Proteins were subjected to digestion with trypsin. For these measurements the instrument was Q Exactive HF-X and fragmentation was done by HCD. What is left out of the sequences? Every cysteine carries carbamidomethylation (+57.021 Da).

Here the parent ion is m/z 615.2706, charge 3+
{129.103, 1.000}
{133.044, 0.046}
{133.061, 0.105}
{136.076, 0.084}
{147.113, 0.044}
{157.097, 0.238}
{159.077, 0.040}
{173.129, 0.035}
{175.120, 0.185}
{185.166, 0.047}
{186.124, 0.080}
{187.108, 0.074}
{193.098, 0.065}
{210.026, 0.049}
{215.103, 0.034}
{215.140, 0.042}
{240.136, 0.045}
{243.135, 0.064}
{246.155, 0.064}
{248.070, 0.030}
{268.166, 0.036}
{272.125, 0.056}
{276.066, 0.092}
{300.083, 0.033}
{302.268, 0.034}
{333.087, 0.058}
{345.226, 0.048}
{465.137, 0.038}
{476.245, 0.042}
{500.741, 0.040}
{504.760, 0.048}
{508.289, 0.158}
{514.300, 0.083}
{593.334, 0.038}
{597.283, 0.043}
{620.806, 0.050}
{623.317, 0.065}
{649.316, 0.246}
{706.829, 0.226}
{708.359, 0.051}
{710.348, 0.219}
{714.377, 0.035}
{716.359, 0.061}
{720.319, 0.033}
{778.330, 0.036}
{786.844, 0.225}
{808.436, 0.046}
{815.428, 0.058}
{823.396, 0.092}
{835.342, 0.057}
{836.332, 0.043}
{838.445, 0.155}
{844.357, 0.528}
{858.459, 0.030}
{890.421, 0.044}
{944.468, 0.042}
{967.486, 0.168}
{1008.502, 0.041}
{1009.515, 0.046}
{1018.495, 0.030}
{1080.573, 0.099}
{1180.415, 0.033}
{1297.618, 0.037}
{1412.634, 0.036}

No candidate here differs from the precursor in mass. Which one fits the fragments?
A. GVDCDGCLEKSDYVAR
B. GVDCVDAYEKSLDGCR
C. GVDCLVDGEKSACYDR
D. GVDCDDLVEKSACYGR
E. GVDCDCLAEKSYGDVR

A
b and y ions with a match: 18 for A, 8 for B, 8 for C, 10 for D and 10 for E.

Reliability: high, 99%
Fragment matches: 175.120 y_1, 246.155 y_2, 345.226 y_3, 508.289 y_4, 623.317 y_5, 710.348 y_6, 838.445 y_7, 967.486 y_8, 1080.573 y_9, 620.806 y_10(2+), 1297.618 y_11, 649.316 y_11(2+), 706.829 y_12(2+), 786.844 y_13(2+), 844.357 y_14(2+), 157.097 b_2, 272.125 b_3, 835.342 b_15(2+), 778.330 y_13-17(2+), 129.103 a_2, 187.108 internal-VD-28, 215.103 internal-VD, 215.140 internal-LE-28, 243.135 internal-LE, 248.070 internal-DC-28, 276.066 internal-DC, 333.087 internal-CDG, 133.044 imm(C(cam)), 136.076 imm(Y)